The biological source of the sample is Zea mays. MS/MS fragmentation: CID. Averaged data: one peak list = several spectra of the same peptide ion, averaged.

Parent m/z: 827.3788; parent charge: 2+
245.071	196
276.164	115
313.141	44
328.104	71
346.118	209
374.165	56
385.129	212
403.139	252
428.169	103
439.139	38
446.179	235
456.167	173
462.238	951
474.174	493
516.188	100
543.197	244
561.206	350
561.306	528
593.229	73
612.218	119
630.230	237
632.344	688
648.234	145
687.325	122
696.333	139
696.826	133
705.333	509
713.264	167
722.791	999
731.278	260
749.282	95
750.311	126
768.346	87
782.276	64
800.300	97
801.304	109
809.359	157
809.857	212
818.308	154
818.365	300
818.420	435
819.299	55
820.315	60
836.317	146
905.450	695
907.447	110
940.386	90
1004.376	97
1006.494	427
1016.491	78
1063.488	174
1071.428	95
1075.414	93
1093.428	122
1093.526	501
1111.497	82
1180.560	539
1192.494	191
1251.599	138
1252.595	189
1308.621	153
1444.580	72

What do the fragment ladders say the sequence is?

For precursor m/z 827.3788 and charge 2+: neutral mass 1652.743 Da.

The y ions, taken from the C-terminus, build up from water plus a proton (19.018):
y2 276.164: +257.146 = possibly E + K, or R + T (order not shown)
y3 462.238: +186.074 = W
y4 561.306: +99.068 = V
y5 632.344: +71.038 = A
y6 818.420: +186.076 = W
y7 905.450: +87.030 = S
y8 1006.494: +101.044 = T
y9 1093.526: +87.032 = S
y10 1180.560: +87.034 = S
y11 1251.599: +71.039 = A
y12 1308.621: +57.022 = G
Final y -> MH+: 345.13 = residues not identified by this step

We read the b series from the N-terminus, starting from a proton (1.007):
b2 245.071: +244.064 = possibly D + E (order not shown)
b3 346.118: +101.047 = T
b4 403.139: +57.021 = G
b5 474.174: +71.035 = A
b6 561.206: +87.032 = S
b7 648.234: +87.028 = S
b8 749.282: +101.048 = T
b9 836.317: +87.035 = S
b11 1093.428: +257.111 = possibly A + W, or E + Q (order not shown)
b12 1192.494: +99.066 = V
MH+ - H2O - last b ion: 443.25 = residues not identified by this step

Partial sequence: [gap 244.064]TGASSTSWAVW[gap 257.146].

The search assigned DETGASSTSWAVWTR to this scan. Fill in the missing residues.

Gap 244.064 -> DE (244.070)
Gap 257.146 -> TR (257.149)
Total: 1652.743 Da calculated, 1652.743 Da from the precursor.

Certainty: confident, 99%
Explained peaks:
mz,ion
245.071,b2
276.164,y2
328.104,b3-H2O
346.118,b3
385.129,b4-H2O
403.139,b4
446.179,a5
456.167,b5-H2O
462.238,y3
474.174,b5
543.197,b6-H2O
561.206,b6
561.306,y4
630.230,b7-H2O
632.344,y5
648.234,b7
696.333,y13-H2O^2+
696.826,y13-NH3^2+
705.333,y13^2+
731.278,b8-H2O
749.282,b8
818.308,b9-H2O
818.365,precursor-H2O^2+
818.420,y6
819.299,b9-H2O M+1
836.317,b9
905.450,y7
1004.376,b10-H2O
1006.494,y8
1075.414,b11-H2O
1093.428,b11
1093.526,y9
1180.560,y10
1192.494,b12
1251.599,y11
1252.595,y11 M+1
1308.621,y12